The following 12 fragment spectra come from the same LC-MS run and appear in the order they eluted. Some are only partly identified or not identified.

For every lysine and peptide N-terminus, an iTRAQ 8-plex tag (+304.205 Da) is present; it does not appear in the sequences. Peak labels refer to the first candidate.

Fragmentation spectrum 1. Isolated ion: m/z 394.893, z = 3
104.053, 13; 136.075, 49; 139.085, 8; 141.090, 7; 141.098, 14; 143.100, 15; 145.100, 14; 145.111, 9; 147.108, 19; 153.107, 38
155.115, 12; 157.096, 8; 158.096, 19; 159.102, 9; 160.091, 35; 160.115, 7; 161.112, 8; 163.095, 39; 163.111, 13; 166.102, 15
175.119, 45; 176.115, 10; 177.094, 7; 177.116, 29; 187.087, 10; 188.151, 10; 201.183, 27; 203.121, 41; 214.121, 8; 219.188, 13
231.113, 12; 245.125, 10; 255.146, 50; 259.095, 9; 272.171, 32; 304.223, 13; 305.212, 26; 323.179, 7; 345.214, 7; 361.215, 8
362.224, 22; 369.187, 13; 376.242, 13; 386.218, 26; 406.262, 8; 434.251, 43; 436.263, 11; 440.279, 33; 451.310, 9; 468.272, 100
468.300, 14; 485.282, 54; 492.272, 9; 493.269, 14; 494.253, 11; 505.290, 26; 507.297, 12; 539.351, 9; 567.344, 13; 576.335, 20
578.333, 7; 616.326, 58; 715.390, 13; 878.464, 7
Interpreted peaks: 175.119 (y1); 272.171 (y2); 386.218 (y3); 485.282 (y4); 616.326 (y5); 715.390 (y6); 468.272 (b1); 567.344 (b2); 255.146 (y2-NH3); 369.187 (y3-NH3); 440.279 (a1); 539.351 (a2); 104.053 (immonium M); 136.075 (immonium Y); 305.212 (whole tag)
Sequence: YVMVNPR
Probability correct: 90%
Formula: C46[13C]7H87N14[15N]O13S | Backbone bonds with an ion: 6 of 6 | Stretches of unproven order: none

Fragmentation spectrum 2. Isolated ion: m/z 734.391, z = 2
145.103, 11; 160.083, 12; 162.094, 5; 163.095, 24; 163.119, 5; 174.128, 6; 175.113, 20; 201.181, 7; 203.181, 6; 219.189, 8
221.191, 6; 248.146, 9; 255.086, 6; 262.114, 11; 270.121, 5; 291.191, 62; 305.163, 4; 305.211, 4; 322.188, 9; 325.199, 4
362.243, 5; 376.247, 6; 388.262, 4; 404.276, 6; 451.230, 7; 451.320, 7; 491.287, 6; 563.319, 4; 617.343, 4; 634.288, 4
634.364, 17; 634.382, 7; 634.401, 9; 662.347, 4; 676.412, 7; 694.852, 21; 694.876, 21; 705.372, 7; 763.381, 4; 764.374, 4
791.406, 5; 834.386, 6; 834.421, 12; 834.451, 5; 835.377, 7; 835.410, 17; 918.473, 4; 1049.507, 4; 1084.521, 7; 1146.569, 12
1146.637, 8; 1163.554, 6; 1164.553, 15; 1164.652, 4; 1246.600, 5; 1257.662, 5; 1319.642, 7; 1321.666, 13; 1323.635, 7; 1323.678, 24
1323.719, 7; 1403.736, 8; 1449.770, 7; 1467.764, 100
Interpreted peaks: 322.188 (y2); 451.230 (y3); 763.381 (y6); 834.421 (y7); 634.364 (b3); 305.163 (y2-NH3); 305.211 (whole tag)
Sequence: TLDAPTNEFR
Probability correct: 90%
Formula: C57[13C]7H102N17[15N]O21 | Backbone bonds with an ion: 4 of 9 | Stretches of unproven order: T1-D3, P5-N7, F9-R10

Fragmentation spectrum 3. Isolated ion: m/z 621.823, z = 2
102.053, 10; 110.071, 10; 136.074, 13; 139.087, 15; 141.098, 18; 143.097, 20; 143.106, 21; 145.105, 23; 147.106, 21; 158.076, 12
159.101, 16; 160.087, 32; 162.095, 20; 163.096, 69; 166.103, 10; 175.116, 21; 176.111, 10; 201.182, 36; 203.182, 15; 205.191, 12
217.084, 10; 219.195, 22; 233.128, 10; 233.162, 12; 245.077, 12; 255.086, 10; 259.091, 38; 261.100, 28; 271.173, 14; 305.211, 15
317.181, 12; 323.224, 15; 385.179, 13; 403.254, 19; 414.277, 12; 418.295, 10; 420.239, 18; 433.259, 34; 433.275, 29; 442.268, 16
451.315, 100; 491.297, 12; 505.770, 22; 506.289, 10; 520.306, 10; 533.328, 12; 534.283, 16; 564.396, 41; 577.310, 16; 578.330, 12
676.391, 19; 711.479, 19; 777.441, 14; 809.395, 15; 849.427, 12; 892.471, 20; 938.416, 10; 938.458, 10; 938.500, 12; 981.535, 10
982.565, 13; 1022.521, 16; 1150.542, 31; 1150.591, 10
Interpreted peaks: 175.116 (y1); 809.395 (y6); 533.328 (b2); 136.074 (immonium Y); 305.211 (whole tag)
Sequence: EVWGEYR
Probability correct: 90%
Formula: C50[13C]7H83N14[15N]O16 | Backbone bonds with an ion: 3 of 6 | Stretches of unproven order: W3-Y6

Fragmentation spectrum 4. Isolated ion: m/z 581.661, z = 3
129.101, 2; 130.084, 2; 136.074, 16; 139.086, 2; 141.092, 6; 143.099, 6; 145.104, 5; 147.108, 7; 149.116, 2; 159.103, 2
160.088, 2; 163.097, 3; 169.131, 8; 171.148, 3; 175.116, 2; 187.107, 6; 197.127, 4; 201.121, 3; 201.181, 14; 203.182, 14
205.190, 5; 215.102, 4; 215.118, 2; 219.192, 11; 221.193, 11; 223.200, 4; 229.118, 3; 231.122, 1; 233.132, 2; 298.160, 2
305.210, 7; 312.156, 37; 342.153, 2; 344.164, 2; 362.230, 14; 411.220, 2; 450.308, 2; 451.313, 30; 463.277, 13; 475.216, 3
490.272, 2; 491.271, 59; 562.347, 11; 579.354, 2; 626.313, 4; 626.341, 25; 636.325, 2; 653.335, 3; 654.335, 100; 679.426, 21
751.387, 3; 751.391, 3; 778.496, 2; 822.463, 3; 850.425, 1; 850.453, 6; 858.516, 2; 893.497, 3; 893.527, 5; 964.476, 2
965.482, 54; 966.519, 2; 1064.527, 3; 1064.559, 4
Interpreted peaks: 451.313 (y1); 679.426 (y3); 778.496 (y4); 893.527 (y5); 362.230 (b1); 491.271 (b2); 654.335 (b3); 751.391 (b4); 850.453 (b5); 965.482 (b6); 1064.559 (b7); 562.347 (y2-H2O); 636.325 (b3-H2O); 463.277 (a2); 626.341 (a3); 822.463 (a5); 169.131 (int(PV-CO)); 187.107 (int(VD-CO)); 197.127 (int(PV)); 201.121 (int(VE-CO)); 215.102 (int(VD)); 229.118 (int(VE)); 312.156 (int(PVD)); 411.220 (int(PVDV)); 475.216 (int(YPVD)); 136.074 (immonium Y); 305.210 (whole tag)
Sequence: GEYPVDVVEK
Probability correct: 99%
Formula: C65[13C]14H127N17[15N]2O24 | Backbone bonds with an ion: 8 of 9 | Stretches of unproven order: V8-E9

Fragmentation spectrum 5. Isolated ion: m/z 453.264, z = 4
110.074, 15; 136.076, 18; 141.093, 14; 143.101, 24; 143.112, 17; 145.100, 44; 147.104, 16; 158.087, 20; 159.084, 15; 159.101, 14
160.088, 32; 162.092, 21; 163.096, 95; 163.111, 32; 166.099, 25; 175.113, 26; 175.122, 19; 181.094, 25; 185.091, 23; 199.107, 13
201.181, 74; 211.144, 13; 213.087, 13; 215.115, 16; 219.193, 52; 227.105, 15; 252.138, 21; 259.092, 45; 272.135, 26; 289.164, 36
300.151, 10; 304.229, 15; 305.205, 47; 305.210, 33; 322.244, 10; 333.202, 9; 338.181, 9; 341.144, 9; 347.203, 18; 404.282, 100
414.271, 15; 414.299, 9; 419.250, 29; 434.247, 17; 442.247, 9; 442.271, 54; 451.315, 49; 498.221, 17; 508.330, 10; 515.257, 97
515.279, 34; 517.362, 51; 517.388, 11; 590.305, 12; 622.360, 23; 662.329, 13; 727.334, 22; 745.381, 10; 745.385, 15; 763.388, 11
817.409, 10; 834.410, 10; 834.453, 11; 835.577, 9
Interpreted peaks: 451.315 (y1); 508.330 (y2); 434.247 (b1); 590.305 (b3-H2O); 305.210 (whole tag)
Sequence: ESSPLILEEGK
Probability correct: 90%
Formula: C66[13C]14H136N18[15N]2O26 | Backbone bonds with an ion: 3 of 10 | Stretches of unproven order: S2-E9

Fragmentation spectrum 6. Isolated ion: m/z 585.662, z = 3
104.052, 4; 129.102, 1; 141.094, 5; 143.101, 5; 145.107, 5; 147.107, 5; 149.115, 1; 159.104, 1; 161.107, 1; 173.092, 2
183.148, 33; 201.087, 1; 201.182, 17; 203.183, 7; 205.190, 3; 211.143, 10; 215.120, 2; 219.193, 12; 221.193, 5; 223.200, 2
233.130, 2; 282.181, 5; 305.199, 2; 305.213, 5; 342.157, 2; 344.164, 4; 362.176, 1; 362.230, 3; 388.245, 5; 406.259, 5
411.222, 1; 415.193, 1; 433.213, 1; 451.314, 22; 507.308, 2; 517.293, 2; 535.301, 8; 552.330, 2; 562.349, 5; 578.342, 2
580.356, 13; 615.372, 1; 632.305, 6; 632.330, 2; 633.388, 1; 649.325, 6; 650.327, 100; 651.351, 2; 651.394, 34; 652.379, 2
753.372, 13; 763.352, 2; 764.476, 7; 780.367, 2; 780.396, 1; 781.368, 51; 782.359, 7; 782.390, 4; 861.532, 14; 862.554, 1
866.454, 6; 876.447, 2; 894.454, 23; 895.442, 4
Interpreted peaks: 451.314 (y1); 580.356 (y2); 651.394 (y3); 764.476 (y4); 861.532 (y5); 406.259 (b1); 535.301 (b2); 650.327 (b3); 781.368 (b4); 894.454 (b5); 562.349 (y2-H2O); 633.388 (y3-H2O); 517.293 (b2-H2O); 763.352 (b4-H2O); 876.447 (b5-H2O); 507.308 (a2); 753.372 (a4); 866.454 (a5); 173.092 (int(AE-CO)); 183.148 (int(LP-CO)); 201.087 (int(AE)); 211.143 (int(LP)); 282.181 (int(PIA)); 411.222 (int(PIAE)); 104.052 (immonium M); 305.213 (whole tag)
Sequence: TEDMLPIAEK
Probability correct: 99%
Formula: C63[13C]14H131N17[15N]2O24S | Backbone bonds with an ion: 9 of 9 | Stretches of unproven order: none

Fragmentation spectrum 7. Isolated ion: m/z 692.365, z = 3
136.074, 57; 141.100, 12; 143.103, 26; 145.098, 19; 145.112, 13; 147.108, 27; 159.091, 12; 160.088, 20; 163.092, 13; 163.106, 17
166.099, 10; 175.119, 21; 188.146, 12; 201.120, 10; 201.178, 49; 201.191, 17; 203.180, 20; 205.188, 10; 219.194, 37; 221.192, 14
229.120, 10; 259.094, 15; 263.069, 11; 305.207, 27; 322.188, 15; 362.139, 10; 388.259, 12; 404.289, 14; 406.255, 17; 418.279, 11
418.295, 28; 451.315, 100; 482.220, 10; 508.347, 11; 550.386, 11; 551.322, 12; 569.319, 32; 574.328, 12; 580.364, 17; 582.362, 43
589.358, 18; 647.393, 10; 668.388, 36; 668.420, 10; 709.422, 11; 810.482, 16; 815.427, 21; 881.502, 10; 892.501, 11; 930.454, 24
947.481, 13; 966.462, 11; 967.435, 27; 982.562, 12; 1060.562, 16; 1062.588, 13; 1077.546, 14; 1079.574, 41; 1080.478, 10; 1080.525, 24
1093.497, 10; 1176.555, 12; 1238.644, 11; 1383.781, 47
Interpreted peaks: 451.315 (y1); 580.364 (y2); 589.358 (b3); 892.501 (b6-H2O)
Sequence: NLGFSSVEELDEK
Probability correct: 45%

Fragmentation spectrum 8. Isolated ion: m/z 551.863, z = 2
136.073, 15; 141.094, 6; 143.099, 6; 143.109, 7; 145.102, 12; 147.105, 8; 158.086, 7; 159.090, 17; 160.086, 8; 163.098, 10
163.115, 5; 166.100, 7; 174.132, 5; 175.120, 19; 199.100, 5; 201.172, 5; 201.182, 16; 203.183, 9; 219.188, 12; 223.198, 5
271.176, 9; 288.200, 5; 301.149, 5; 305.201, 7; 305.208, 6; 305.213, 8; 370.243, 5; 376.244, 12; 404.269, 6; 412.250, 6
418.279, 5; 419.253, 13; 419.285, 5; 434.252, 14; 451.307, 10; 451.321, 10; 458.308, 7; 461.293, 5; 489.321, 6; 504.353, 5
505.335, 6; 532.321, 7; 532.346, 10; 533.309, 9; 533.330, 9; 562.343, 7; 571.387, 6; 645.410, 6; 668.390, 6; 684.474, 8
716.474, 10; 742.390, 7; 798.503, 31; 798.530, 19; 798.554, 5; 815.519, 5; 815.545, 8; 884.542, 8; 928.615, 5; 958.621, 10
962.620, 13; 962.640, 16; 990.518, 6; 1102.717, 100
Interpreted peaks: 175.120 (y1); 288.200 (y2); 458.308 (y4); 571.387 (y5); 684.474 (y6); 419.253 (b1); 532.346 (b2); 716.474 (b4); 815.519 (b5); 928.615 (b6); 271.176 (y2-NH3); 370.243 (y3-NH3); 798.503 (b5-NH3); 504.353 (a2); 1102.717 (precursor); 305.213 (whole tag)
Sequence: NLLAVLR
Probability correct: 99%
Formula: C43[13C]7H91N14[15N]O12 | Backbone bonds with an ion: 6 of 6 | Stretches of unproven order: none

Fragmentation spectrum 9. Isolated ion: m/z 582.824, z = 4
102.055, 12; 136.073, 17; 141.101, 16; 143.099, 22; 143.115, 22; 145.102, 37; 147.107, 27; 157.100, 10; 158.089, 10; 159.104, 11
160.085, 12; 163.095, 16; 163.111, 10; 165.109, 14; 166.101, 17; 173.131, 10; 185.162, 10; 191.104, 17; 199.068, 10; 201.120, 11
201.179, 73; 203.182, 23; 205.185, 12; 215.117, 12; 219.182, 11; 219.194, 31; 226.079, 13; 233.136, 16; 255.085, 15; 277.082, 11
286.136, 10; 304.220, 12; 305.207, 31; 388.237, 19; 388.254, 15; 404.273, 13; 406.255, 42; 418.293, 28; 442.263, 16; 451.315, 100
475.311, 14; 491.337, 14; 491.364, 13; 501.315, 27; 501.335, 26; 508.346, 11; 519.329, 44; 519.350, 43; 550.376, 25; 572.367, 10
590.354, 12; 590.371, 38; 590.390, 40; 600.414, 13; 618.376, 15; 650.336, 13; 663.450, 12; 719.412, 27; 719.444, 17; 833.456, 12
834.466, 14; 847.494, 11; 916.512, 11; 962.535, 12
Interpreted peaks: 451.315 (y1); 550.376 (y2); 663.450 (y3); 406.255 (b1); 519.350 (b2); 590.390 (b3); 719.412 (b4); 833.456 (b5); 501.335 (b2-H2O); 572.367 (b3-H2O); 491.337 (a2); 286.136 (int(GLD)); 305.207 (whole tag)
Sequence: TLAENAGLDTVEM[Oxidation]LVK
Probability correct: 90%
Formula: C87[13C]14H174N24[15N]2O33S | Backbone bonds with an ion: 8 of 15 | Stretches of unproven order: A6-M13

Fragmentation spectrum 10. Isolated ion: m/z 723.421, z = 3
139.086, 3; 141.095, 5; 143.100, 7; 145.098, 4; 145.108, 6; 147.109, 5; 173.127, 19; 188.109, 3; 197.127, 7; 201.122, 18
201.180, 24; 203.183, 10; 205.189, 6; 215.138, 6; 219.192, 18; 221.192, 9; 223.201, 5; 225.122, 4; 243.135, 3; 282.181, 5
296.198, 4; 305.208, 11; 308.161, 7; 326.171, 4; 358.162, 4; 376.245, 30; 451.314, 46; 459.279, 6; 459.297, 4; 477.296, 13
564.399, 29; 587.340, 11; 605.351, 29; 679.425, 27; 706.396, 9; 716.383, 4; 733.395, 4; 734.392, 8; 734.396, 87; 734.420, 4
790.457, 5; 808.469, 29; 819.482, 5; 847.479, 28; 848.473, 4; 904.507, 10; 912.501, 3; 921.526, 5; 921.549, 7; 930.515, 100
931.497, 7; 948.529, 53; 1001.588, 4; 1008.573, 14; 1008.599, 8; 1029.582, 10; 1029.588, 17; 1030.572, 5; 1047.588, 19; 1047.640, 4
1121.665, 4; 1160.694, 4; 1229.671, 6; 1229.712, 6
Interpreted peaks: 451.314 (y1); 564.399 (y2); 679.425 (y3); 808.469 (y4); 921.549 (y5); 1008.573 (y6); 1121.665 (y7); 376.245 (b1); 477.296 (b2); 605.351 (b3); 734.396 (b4); 847.479 (b5); 948.529 (b6); 1047.588 (b7); 790.457 (y4-H2O); 459.279 (b2-H2O); 587.340 (b3-H2O); 716.383 (b4-H2O); 930.515 (b6-H2O); 931.497 (b6-NH3); 1029.588 (b7-H2O); 1030.572 (b7-NH3); 1229.712 (b9-H2O); 706.396 (a4); 819.482 (a5); 173.127 (int(TV-CO)); 197.127 (int(LT-H2O)); 201.122 (int(TV)); 215.138 (int(LT)); 225.122 (int(EL-H2O)); 243.135 (int(EL)); 358.162 (int(LED))
Sequence: ATQELTVISLEDLK
Probability correct: 99%
Formula: C82[13C]14H166N22[15N]2O31 | Backbone bonds with an ion: 13 of 13 | Stretches of unproven order: none

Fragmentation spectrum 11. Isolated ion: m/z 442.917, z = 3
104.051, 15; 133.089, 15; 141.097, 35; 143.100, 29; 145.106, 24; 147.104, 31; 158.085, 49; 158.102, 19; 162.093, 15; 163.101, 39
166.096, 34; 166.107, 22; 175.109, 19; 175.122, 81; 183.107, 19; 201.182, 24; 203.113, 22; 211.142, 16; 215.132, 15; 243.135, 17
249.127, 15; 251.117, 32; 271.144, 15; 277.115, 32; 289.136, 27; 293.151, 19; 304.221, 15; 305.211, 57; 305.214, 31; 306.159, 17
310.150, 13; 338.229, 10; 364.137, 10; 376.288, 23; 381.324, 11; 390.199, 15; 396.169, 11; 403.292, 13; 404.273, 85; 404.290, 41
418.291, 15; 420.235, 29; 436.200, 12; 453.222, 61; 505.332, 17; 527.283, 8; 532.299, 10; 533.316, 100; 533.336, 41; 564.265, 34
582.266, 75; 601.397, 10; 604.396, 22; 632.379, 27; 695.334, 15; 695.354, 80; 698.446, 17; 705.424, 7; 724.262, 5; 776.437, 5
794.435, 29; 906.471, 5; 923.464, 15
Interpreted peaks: 175.122 (y1); 306.159 (y2); 453.222 (y3); 582.266 (y4); 695.354 (y5); 794.435 (y6); 923.464 (y7); 533.316 (b2); 289.136 (y2-NH3); 436.200 (y3-NH3); 564.265 (y4-H2O); 376.288 (a1); 505.332 (a2); 604.396 (a3); 390.199 (int(LEF)); 104.051 (immonium M); 305.214 (whole tag)
Sequence: VEVLEFMR
Probability correct: 99%
Formula: C53[13C]7H99N14[15N]O16S | Backbone bonds with an ion: 7 of 7 | Stretches of unproven order: none

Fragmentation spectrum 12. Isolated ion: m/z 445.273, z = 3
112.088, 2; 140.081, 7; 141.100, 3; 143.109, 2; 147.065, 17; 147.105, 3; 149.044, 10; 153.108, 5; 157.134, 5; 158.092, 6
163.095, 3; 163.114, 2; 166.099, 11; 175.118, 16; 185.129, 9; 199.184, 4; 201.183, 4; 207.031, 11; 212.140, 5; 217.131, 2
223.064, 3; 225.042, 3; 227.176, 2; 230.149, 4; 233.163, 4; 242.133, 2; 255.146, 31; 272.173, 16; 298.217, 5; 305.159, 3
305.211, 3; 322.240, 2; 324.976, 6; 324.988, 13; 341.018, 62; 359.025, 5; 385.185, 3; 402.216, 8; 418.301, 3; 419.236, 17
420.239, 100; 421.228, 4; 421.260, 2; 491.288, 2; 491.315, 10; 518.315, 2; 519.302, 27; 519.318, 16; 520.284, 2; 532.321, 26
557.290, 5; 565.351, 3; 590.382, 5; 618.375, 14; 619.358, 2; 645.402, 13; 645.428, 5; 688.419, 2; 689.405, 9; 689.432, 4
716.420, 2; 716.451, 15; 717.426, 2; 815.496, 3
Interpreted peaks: 175.118 (y1); 272.173 (y2); 419.236 (y3); 532.321 (y4); 645.402 (y5); 716.451 (y6); 815.496 (y7); 420.239 (b1); 519.302 (b2); 618.375 (b3); 689.405 (b4); 158.092 (y1-NH3); 255.146 (y2-NH3); 402.216 (y3-NH3); 491.315 (a2); 590.382 (a3); 157.134 (int(AL-CO)); 185.129 (int(AL)); 227.176 (int(LI)); 112.088 (immonium R-NH3); 305.211 (whole tag)
Sequence: DVVALIFPR
Probability correct: 99%
Formula: C56[13C]7H104N15[15N]O15 | Backbone bonds with an ion: 8 of 8 | Stretches of unproven order: none

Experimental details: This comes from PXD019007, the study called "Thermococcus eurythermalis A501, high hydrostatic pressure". Organism(s): Thermococcus eurythermalis. Sample conditions: strain: A501; material: cells; medium: Thermococcales rich medium; genome: CP008887-CP008888. Cleaved with trypsin. Source instrument: TripleTOF 5600.